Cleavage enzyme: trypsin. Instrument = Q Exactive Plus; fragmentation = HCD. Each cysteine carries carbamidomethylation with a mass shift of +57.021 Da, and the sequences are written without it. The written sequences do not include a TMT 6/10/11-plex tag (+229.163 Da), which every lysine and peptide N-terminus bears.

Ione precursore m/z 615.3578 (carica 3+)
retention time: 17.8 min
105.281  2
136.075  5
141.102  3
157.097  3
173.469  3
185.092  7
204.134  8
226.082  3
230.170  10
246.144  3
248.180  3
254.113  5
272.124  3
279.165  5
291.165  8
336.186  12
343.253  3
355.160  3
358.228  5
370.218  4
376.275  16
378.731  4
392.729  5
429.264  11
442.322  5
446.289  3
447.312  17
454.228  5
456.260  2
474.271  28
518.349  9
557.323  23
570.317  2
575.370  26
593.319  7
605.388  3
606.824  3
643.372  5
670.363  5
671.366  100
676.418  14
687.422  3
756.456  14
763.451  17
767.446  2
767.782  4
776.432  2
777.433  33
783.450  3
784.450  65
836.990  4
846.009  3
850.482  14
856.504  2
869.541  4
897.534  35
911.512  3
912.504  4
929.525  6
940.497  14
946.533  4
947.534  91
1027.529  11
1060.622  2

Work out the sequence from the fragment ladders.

Converting the precursor at m/z 615.3578 (3+) to neutral mass gives 1843.052 Da.

The y-ion series, read from the C-terminus, with a start of 19.018 (water plus a proton):
y1 376.275: +357.257 = K(+229.16)
y2 447.312: +71.037 = A
y3 518.349: +71.037 = A
y4 575.370: +57.021 = G
y5 676.418: +101.048 = T
y6 763.451: +87.033 = S
y7 850.482: +87.031 = S
y8 947.534: +97.052 = P
y9 1060.622: +113.088 = L/I
Last y ion to whole peptide (MH+): 783.44 = a stretch of undetermined residues

b series, read from the N-terminus, beginning at a proton (1.007):
b? 358.228: +357.221 = possibly Q, or A + G, after taking off the terminal +229.16 (order not shown)
b? 429.264: +71.036 = A
b? 557.323: +128.059 = Q
b? 671.366: +114.043 = N
b? 784.450: +113.084 = L/I
b? 897.534: +113.084 = L/I

Putting the steps together: <357.221>AQNLLPSSTGAAK. This is not a full sequence. Read L as L or I.

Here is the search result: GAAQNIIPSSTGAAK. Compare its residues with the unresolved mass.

- (tmt)-GA: calculated 357.222, observed 357.221
Whole peptide: calculated 1843.057 Da, measured 1843.052.

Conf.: confident, 99%
Identified fragments: 157.097 = int PS-CO, 185.092 = int PS, 230.170 = tag ion, 254.113 = int PSS-H2O, 272.124 = int PSS, 358.228 = b2, 376.275 = y1, 429.264 = b3, 447.312 = y2, 474.271 = y8 2+, 518.349 = y3, 557.323 = b4, 575.370 = y4, 643.372 = a5, 671.366 = b5, 676.418 = y5, 756.456 = a6, 763.451 = y6, 784.450 = b6, 850.482 = y7, 869.541 = a7, 897.534 = b7, 929.525 = y8-H2O, 947.534 = y8, 1060.622 = y9